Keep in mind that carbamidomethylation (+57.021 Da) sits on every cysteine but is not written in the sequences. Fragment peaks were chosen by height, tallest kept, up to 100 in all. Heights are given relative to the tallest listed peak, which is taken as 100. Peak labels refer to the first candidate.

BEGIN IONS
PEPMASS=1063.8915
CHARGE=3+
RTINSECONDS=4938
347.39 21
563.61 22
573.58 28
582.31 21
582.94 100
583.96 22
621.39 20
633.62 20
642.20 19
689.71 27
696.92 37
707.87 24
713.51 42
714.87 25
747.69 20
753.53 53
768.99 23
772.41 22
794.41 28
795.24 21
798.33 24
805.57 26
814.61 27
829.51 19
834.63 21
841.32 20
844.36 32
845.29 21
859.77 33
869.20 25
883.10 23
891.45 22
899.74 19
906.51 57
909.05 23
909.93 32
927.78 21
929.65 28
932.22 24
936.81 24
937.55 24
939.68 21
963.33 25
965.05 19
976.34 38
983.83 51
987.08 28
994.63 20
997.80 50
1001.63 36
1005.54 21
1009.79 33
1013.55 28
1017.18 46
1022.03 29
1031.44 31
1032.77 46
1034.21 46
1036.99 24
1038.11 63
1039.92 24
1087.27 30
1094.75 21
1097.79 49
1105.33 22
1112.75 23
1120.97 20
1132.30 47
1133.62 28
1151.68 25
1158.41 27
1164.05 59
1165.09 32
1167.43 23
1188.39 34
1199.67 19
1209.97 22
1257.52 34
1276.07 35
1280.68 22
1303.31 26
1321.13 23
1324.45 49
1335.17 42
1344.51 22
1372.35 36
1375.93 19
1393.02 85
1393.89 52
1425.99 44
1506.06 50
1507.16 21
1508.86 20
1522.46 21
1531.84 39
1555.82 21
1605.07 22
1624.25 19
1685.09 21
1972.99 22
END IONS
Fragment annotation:
mz,ion
563.61,y4+
713.51,b13++
753.53,y15++ or b7-H2O+
805.57,y7+
883.10,y17++
899.74,b16++ or a8+
906.51,y8+
927.78,b8+
939.68,y18++
1097.79,b10+
1132.30,y22++
1164.05,y11+
1165.09,y11+ isotope
1257.52,b25++
1375.93,y14-NH3+
1393.02,y14+
1393.89,y14+ isotope
1425.99,b13+
1506.06,y15+
1507.16,y15+ isotope
1522.46,b29++
1605.07,y16+
1685.09,b15+
ID: AACNLLQRGITNLCVIGGDGSLTGANLFRK, 90%
Modifications: only the fixed ones | Formula: C135H229N43O42S2 | Monoisotopic mass: 3188.6547 Da | Precursor error: -0.6 ppm | Matched intensity: 28% | Source protein: ATP-dependent 6-phosphofructokinase, platelet type (PFKP, Q01813) | Observed mass: 3188.653 Da

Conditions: Organism: Homo sapiens. Sample conditions: strain: 38HK (HPV38 E6/E7-transformed keratinocytes); material: nuclear protein extract; extract: tandem affinity purification (IgG then calmodulin). Digestion enzyme: trypsin. The peptide ions were fragmented by CID; the mass spectrometer was LTQ Orbitrap Elite. The fragment scans are low resolution (about ±0.5 m/z).